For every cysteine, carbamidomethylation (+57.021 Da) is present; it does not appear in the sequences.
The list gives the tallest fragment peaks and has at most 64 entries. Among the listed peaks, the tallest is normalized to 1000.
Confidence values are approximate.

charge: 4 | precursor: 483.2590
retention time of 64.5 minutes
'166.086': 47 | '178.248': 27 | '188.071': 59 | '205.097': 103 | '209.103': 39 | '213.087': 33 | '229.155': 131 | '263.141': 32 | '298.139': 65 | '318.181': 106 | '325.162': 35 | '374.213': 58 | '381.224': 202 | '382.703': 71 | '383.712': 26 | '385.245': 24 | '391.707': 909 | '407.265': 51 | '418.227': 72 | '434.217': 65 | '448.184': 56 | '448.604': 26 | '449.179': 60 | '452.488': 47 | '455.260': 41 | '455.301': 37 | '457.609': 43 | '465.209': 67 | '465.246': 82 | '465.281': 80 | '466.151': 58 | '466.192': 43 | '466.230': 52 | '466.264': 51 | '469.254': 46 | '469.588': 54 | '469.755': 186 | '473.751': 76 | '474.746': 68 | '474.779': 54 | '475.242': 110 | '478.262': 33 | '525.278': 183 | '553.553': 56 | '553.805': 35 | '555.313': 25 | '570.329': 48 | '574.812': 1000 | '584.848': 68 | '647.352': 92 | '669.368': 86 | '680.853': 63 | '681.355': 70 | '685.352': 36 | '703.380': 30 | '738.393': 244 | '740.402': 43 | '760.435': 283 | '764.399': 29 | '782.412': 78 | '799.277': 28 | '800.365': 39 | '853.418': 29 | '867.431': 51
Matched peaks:
y1	166.086
y3	407.265
y4	570.329
y5	685.352
y6	782.412
y6 2+	391.707
y8 2+	469.755
y12 2+	703.380
y12 3+	469.254
b5	525.278
b5 2+	263.141
b11 2+	574.812
b13 2+	680.853
y6-H2O	764.399
y6-H2O 2+	382.703
internal DP	213.087
y12 3+ isotope	469.588
b13 2+ isotope	681.355
Likeliest peptide: GRPVDPVRDGVPDYLKF
Chance of being right: 0.90
PTMs: none
Chemical formula: C88H136N24O25
Precursor mass error: -2.0 ppm
Share of listed intensity explained: 48%
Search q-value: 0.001
Residues whose order the peaks leave open: G1-D5, P6-D9, G10-V11, L15-K16

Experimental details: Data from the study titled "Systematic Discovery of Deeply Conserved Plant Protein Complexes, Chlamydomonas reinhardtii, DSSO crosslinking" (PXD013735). The sample was prepared from Chlamydomonas reinhardtii. Conditions of this sample: run type: fraction series; strain: UTEX 90; material: whole-cell native extract; treatment: DSSO crosslinking (0.5 mM, 1 hour); extract: size exclusion chromatography fraction of native extract; fraction: SEC fraction 14. The protease used was chymotrypsin. These are CID spectra acquired on Orbitrap Fusion Lumos.